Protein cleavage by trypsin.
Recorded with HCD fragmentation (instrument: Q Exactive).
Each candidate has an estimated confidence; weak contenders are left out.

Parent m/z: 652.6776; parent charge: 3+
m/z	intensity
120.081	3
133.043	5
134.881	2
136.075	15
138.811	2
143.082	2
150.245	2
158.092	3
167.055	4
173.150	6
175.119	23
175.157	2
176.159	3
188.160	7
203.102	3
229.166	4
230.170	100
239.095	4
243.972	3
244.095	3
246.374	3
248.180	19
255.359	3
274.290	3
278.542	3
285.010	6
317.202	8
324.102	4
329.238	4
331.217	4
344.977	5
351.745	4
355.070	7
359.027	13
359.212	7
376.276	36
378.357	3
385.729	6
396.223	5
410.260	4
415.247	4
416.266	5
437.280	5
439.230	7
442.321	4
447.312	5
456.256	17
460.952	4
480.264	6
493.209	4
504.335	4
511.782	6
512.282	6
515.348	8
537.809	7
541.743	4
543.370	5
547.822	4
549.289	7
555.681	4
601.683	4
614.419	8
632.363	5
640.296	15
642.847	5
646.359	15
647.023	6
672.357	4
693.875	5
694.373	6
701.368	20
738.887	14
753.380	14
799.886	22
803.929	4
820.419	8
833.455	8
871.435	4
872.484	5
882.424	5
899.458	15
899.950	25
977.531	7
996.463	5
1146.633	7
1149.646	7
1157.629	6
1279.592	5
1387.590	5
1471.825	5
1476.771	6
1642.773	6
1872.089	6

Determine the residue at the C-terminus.
The residue is lysine (K).

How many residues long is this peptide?
The peptide has 12 residues.

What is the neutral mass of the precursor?
1955.011 Da, from (m/z − 1.00728) × 3.

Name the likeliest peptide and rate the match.
[+229.1629]-SYC[+57.0215]LENEEAVRK[+229.1629]
Estimated confidence: confident, 99%

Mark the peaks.
ion	m/z
Imm-C(cam)	133.04
Imm-Y	136.08
tag ion	230.17
b1	317.20
y4(2+)	351.75
y1	376.28
y5(2+)	416.27
internal-EAVR	456.26
b2	480.26
y2-17	515.35
y7(2+)	537.81
y3-17	614.42
b3	640.30
y10(2+)	738.89
b4	753.38
y11(2+)	820.42
b5	882.42
b6	996.46
y10	1476.77